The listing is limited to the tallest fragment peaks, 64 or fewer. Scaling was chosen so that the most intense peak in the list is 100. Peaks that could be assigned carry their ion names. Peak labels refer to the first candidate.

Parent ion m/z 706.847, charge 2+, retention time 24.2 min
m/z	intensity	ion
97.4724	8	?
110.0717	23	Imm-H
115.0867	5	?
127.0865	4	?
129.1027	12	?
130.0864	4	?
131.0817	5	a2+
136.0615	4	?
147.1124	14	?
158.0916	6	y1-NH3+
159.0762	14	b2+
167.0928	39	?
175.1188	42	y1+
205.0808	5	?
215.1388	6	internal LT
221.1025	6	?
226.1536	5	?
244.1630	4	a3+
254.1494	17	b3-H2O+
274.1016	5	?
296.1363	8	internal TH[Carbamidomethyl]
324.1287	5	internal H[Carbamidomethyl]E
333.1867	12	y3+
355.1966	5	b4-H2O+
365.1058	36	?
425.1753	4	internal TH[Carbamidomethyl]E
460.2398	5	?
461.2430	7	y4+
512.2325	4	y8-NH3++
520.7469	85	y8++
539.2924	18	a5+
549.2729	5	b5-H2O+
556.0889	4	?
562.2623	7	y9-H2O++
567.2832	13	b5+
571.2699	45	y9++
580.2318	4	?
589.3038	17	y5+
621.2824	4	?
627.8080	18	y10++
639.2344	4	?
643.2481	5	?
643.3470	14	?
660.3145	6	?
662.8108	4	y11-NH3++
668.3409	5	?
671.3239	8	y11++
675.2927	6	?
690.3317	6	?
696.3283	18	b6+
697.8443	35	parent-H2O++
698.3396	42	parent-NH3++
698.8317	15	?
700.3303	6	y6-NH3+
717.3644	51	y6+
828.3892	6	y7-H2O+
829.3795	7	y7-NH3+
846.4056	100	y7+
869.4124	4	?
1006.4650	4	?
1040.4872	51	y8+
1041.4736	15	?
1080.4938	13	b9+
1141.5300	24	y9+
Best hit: ASLTH[Carbamidomethyl]EQQQSAR - very likely, 90%
Explained intensity: 75%
Backbone bonds with an ion: 10 of 11
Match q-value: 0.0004
Taxon: Mus musculus
Neutral mass: 1411.679 Da

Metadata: This sample is of Mus musculus origin. The sample: genotype: wild type. Enzymatic digestion was performed using trypsin. Instrument: Q Exactive Plus (fragmentation by HCD).